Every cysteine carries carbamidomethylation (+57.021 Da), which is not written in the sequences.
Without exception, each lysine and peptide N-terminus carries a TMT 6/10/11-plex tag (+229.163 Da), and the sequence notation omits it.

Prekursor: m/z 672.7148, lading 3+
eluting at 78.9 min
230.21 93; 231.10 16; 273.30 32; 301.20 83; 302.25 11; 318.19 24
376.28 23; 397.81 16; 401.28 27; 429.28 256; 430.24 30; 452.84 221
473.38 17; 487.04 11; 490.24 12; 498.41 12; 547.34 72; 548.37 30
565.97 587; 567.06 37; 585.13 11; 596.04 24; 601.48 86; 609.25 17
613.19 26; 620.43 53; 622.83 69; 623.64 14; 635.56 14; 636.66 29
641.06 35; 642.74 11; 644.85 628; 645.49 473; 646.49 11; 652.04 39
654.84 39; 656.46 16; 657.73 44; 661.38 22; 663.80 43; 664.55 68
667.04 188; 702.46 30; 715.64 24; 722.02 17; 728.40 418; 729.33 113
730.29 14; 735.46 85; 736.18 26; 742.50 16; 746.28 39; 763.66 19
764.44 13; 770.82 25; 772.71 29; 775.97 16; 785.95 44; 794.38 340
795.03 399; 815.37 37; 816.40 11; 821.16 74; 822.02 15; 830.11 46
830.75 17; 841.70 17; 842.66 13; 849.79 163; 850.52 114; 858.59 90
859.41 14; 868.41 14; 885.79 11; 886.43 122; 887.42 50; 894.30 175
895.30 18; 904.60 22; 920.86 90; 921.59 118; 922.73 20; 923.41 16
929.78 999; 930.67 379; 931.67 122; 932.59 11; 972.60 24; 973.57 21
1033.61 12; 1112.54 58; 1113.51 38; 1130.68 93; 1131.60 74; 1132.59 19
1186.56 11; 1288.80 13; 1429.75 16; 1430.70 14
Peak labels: 376.28 -> y1, 547.34 -> y3, 904.60 -> y4, 452.84 -> y4 2+, 1130.68 -> y6, 565.97 -> y6 2+, 601.48 -> y7 2+, 1288.80 -> y8, 644.85 -> y8 2+, 702.46 -> y9 2+, 794.38 -> y11 2+, 858.59 -> y12 2+, 301.20 -> b1, 429.28 -> b2, 728.40 -> b5, 815.37 -> b6, 886.43 -> b7, 1112.54 -> b9, 735.46 -> b10 2+, 821.16 -> b12 2+, 273.30 -> a1, 401.28 -> a2, 849.79 -> y12-H2O 2+ or y12-NH3 2+, 667.04 -> precursor-H2O 3+, 430.24 -> b2 iso1, 548.37 -> y3 iso1, 729.33 -> b5 iso1, 816.40 -> b6 iso1, 887.42 -> b7 iso1, 1113.51 -> b9 iso1, 1131.60 -> y6 iso1
Possible identities: {"AQPSDSAPEKGNK": "99%"}
Mods: only the fixed ones
Chemical formula: C78[13C]12H149N20[15N]3O28
Calculated mass: 2015.1256 Da
Share of listed intensity explained: 49%
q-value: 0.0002
Protein match: Myc box-dependent-interacting protein 1 (Bin1, O08839)
Protein positions: 283-295
Taxon: Rattus norvegicus
Measured neutral mass: 2015.123 Da
Order not shown by the fragments: P3-S4, P8-E9, G11-N12

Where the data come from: The biological source of the sample is Rattus norvegicus. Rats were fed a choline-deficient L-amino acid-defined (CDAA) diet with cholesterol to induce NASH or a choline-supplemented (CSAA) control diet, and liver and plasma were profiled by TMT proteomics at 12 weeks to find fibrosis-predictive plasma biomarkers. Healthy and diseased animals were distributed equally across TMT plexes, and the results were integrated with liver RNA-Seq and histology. Conditions of this sample: strain: Han Wistar (RjHan:WI); time: 12 weeks on diet; diet: CDAA and CSAA animals mixed in one TMT plex. Digestion enzyme: trypsin. The instrument in this experiment was Orbitrap Fusion Lumos; ions were fragmented by CID. Fragments were measured at unit resolution, so match them within 0.5 m/z.